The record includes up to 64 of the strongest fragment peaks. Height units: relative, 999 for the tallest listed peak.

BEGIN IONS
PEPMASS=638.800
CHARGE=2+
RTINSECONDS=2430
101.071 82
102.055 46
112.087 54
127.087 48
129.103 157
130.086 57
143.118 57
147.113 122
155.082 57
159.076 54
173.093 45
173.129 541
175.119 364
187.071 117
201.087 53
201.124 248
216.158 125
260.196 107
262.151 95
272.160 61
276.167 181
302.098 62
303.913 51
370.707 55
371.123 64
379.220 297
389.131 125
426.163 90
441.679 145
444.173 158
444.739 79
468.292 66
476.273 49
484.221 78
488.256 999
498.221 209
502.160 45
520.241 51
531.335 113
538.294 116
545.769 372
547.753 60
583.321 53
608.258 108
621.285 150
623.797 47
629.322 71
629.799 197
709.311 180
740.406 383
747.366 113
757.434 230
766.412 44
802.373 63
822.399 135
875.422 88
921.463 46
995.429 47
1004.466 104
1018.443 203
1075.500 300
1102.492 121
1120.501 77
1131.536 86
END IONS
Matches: {"GEDSMPESLRR": 0.99}
Modifications: none
Formula: C50H85N17O20S
Theoretical neutral mass: 1275.5877 Da
Matched intensity: 52%
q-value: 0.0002
Source protein: UDP-glucose 4-epimerase (Gale, Q8R059)
Position in protein: 40-50
Taxon: Mus musculus
Order not shown by the fragments: G1-E2, P6-E7, S8-R10
Peak assignments:
175.119  y(1)
531.335  y(4)
757.434  y(6)
379.220  y(6) 2+
444.739  y(7) 2+
488.256  y(8) 2+
545.769  y(9) 2+
187.071  b(2)
302.098  b(3)
389.131  b(4)
1102.492  b(10)
740.406  y(6)-NH3
370.707  y(6)-NH3 2+
371.123  b(4)-H2O
502.160  b(5)-H2O
159.076  a(2)
629.799  p-H2O 2+
173.129  internal SL-CO
201.124  internal SL
583.321  internal PESLR
102.055  E immonium
112.087  R-NH3 immonium
Looks chimeric with: YNHSHDQLVLTGSSDSR, charge 3, m/z 639.30; its peaks: y(2) 262.151, y(7) 709.311, y(8) 822.399, y(9) 921.463, b(8) 995.429

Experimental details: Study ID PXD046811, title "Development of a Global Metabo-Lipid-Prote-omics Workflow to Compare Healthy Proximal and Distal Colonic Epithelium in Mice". organism=Mus musculus. The sample: genotype: wild type; health: healthy. Peptides were produced with trypsin as the protease. MS/MS on Q Exactive HF-X, fragmentation by HCD.